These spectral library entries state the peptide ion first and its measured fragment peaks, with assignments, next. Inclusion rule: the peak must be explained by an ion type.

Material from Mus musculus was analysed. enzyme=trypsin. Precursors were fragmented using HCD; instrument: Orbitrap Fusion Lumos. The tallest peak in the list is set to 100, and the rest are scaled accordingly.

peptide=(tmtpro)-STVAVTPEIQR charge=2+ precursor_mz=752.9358
BEGIN PEAKS
[158.092:10] y1-NH3
[175.119:89] y1
[199.108:8] internal TP
[227.103:37] internal PE
[242.150:9] internal IQ
[286.151:28] y2-NH3
[303.177:18] y2
[305.215:23] tag ion
[328.150:12] internal TPE
[340.187:18] internal PEI
[364.252:11] a1
[392.247:55] b1
[399.235:14] y3-NH3
[416.262:75] y3
[465.300:11] a2
[468.246:14] internal PEIQ
[475.285:9] b2-H2O
[493.295:42] b2
[564.368:18] a3
[574.354:10] b3-H2O
[592.363:57] b3
[625.331:39] y5-NH3
[642.357:63] y5
[663.400:100] b4
[726.379:19] y6-NH3
[734.472:10] a5
[743.405:44] y6
[743.933:28] parent-H2O++
[762.469:87] b5
[842.474:34] y7
[845.508:14] b6-H2O
[863.517:78] b6
[913.511:73] y8
[1012.579:41] y9
[1089.612:29] b8
[1113.627:60] y10
END PEAKS
Conf.: 99%

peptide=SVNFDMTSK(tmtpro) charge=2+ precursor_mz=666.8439
BEGIN PEAKS
[120.081:12] imm. F
[159.113:67] a2
[187.108:42] b2
[214.118:6] internal VN
[234.124:40] internal NF-CO
[262.119:43] internal NF
[301.151:45] b3
[305.214:17] tag ion
[377.146:39] internal NFD
[448.220:8] b4
[451.320:63] y1
[538.352:95] y2
[563.247:7] b5
[639.400:100] y3
[752.433:8] y4-H2O
[770.440:56] y4
[867.456:10] y5-H2O
[885.468:67] y5
[1032.539:14] y6
[1146.580:6] y7
END PEAKS
Conf.: 99%